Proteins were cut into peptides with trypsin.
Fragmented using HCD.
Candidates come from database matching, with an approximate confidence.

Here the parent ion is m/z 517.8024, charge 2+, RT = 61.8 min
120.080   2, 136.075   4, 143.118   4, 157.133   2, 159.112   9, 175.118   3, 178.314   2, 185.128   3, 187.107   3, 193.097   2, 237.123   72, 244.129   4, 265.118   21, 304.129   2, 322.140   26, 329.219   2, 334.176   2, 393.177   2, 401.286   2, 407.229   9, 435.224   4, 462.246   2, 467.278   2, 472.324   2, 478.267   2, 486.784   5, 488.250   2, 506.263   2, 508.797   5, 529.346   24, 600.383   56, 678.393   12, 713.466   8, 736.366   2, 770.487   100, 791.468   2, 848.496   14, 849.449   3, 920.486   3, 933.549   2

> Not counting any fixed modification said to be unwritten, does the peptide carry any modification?
No modification to report.

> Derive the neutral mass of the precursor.
1033.590 Da, from (m/z − 1.00728) × 2.

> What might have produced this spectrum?
TYGIAGAILR - very high, 99%

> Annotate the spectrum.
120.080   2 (?), 136.075   4 (Y immonium), 143.118   4 (?), 157.133   2 (int IA-CO), 159.112   9 (?), 175.118   3 (y1), 178.314   2 (?), 185.128   3 (int IA), 187.107   3 (?), 193.097   2 (?), 237.123   72 (a2), 244.129   4 (?), 265.118   21 (b2), 304.129   2 (b3-H2O), 322.140   26 (b3), 329.219   2 (?), 334.176   2 (int YGI), 393.177   2 (?), 401.286   2 (y3), 407.229   9 (a4), 435.224   4 (b4), 462.246   2 (?), 467.278   2 (y9++), 472.324   2 (y4), 478.267   2 (a5), 486.784   5 (?), 488.250   2 (b5-H2O), 506.263   2 (b5), 508.797   5 (p-H2O++), 529.346   24 (y5), 600.383   56 (y6), 678.393   12 (?), 713.466   8 (y7), 736.366   2 (?), 770.487   100 (y8), 791.468   2 (?), 848.496   14 (?), 849.449   3 (?), 920.486   3 (?), 933.549   2 (y9)

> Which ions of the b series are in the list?
b2, b3, b4 and b5.

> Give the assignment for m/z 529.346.
The ion y5 gives the peak at m/z 529.346; it corresponds to the last 5 residues (GAILR), charge 1+.

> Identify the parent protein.
GTP cyclohydrolase II (Rt10032_c19g6262, A0A511KQQ6, Rhodotorula toruloides), residues 493 to 502; the same sequence is also encoded elsewhere (other genes: 2).